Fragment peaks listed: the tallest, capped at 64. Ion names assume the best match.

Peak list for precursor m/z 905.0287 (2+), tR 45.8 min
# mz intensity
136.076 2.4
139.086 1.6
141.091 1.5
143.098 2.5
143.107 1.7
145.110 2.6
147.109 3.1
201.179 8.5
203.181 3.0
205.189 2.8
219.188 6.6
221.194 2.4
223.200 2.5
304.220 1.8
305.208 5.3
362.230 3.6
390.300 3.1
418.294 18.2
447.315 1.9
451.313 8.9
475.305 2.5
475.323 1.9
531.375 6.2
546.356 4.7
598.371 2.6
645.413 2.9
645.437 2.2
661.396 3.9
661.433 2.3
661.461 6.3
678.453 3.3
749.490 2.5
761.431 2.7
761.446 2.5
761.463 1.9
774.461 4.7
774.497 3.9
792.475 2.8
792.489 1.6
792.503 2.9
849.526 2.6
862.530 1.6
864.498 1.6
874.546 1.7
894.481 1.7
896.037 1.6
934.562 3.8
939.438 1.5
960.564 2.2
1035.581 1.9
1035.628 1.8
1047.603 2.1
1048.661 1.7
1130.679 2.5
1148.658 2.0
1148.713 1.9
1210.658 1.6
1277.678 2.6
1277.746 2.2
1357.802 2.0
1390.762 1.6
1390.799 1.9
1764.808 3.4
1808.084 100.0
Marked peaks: {"y1": 451.313, "y3": 661.461, "y5": 849.526, "y6": 1035.628, "y7": 1148.713, "b1": 362.230, "b2": 475.323, "b3": 661.396, "b4": 774.497, "b5": 960.564, "b6": 1047.603, "b7": 1148.658, "y7-H2O": 1130.679, "a2": 447.315, "prec-H2O(2+)": 896.037}
Rank 1: (itraq8)-GLWLWSTPLK(itraq8) (highly likely, 90%)
Modified residues: an iTRAQ 8-plex tag on the N-terminus and an iTRAQ 8-plex tag on K10
Error: -21.1 ppm
Cleavages seen: 8 of 9
Measured neutral mass: 1808.043 Da
Apparently also in the isolation window: (itraq8)-LIFANAIYFK(itraq8) (2+), giving b3 678.453, b4 749.490, y4 874.546, b9 1357.802

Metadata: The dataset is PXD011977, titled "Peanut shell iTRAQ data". Species of origin: Arachis hypogaea. Conditions of this sample: run type: fraction series; material: shell; extract: high-pH reversed-phase peptide fraction; itraq channels: mixed treatment conditions. The protease used was trypsin. The mass spectrometer was TripleTOF 5600.